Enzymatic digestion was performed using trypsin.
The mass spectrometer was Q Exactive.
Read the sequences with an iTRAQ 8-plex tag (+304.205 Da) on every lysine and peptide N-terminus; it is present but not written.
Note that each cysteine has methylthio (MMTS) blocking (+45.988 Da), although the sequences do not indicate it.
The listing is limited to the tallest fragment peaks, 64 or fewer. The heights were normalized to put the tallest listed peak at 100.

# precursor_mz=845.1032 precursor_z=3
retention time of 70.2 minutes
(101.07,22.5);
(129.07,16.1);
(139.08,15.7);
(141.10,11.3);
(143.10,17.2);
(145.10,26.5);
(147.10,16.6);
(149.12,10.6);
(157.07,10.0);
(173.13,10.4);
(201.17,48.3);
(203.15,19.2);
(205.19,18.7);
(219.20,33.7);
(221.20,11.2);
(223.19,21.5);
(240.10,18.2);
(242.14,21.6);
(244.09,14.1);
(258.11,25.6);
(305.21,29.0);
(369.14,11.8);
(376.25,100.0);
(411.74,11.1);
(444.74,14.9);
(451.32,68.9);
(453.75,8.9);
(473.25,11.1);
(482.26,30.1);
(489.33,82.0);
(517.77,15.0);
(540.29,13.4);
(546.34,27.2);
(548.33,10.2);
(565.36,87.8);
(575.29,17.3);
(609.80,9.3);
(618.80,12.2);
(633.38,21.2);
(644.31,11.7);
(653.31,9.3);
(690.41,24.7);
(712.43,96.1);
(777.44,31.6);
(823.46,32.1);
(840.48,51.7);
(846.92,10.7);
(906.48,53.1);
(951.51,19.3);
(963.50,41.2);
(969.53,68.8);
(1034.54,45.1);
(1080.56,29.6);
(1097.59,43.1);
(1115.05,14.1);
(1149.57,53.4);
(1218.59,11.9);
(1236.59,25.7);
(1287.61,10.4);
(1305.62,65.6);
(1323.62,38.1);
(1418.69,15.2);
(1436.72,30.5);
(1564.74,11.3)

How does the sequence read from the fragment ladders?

Given a precursor m/z of 845.1032 and a charge of 3+, the neutral mass equals 2532.288 Da.

With water plus a proton (19.018) as the starting point, the y ladder from the C-terminus reads:
y1 451.32: +432.30 = K(+304.21)
y2 565.36: +114.04 = N
y3 712.43: +147.07 = F
y4 840.48: +128.05 = Q
y5 969.53: +129.05 = E
y6 1097.59: +128.06 = Q
Between the last y ion and the whole peptide (MH+): 1435.71 = an unresolved gap

Stepping through the b ions from the N-terminus, beginning from a proton (1.007):
b1 376.25: +375.24 = A with the terminal +304.21
b2 489.33: +113.08 = L/I
b4 633.38: +144.05 = a gap that may be G + S (this step gives no order)
b5 690.41: +57.03 = G
b6 777.44: +87.03 = S
b7 906.48: +129.04 = E
b8 963.50: +57.02 = G
b9 1034.54: +71.04 = A
b10 1149.57: +115.03 = D
b11 1236.59: +87.02 = S
b12 1323.62: +87.03 = S
b13 1436.72: +113.10 = L/I

That gives AL[144.05 Da]GSEGADSSLQEQFNK; these steps do not settle the rest. L = Leu or Ile.

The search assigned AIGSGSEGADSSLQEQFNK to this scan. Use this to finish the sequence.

Gap 144.05 -> GS (144.053)
Whole peptide: calculated 2532.292 Da, measured 2532.288.

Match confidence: near certain
What each peak is:
y1+	451.32
y2+	565.36
y3+	712.43
y4+	840.48
y5+	969.53
y6+	1097.59
b1+	376.25
b2+	489.33
b4+	633.38
b5+	690.41
b6+	777.44
b7+	906.48
b8+	963.50
b9+	1034.54
b10+	1149.57
b11+	1236.59
b12+	1323.62
b13+	1436.72
y2-NH3+	548.33
y4-NH3+	823.46
y5-H2O+	951.51
y6-NH3+	1080.56
y6-H2O++	540.29
b11-H2O+	1218.59
b12-H2O+	1305.62
int QE-H2O	240.10
int QE	258.11
whole tag	305.21